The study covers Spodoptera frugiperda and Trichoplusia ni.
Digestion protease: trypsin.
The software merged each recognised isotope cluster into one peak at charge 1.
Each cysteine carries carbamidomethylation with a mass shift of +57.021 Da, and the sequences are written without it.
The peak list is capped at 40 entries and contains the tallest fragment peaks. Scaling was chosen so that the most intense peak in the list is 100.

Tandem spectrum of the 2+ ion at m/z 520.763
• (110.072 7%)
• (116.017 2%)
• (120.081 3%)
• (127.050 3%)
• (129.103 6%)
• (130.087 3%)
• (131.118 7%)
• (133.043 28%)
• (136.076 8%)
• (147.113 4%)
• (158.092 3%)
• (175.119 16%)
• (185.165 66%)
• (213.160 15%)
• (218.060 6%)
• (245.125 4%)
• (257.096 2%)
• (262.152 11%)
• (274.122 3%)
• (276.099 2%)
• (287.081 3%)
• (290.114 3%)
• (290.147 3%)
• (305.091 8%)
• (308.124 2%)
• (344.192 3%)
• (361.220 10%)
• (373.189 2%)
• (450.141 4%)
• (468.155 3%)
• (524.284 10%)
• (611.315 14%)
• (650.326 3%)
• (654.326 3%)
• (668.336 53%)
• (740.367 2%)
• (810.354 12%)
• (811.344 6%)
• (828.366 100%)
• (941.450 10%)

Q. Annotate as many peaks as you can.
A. y1 (175.119), y2 (262.152), y3 (361.220), y4 (524.284), y5 (611.315), y6 (668.336), y7 (828.366), y8 (941.450), b2 (213.160), b3 (373.189), y1-NH3 (158.092), y2-NH3 (245.125), y3-NH3 (344.192), y6-H2O (650.326), y7-H2O (810.354), y7-NH3 (811.344), a2 (185.165), CG internal (218.060), LC internal (274.122), CGS-H2O internal (287.081), GSY-H2O internal (290.114), CGS internal (305.091), GSY internal (308.124), CGSY internal (468.155), imm. C(cam) (133.043), imm. Y (136.076)

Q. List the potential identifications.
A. VLCGSYVSR, 0.99

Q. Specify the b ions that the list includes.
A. b2 and b3.

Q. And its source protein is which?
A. Trimethyllysine dioxygenase, mitochondrial (LOC118263239, A0A9R0F5E4, Spodoptera frugiperda), residues 352 to 360; the same sequence is also encoded elsewhere (other genes: 1).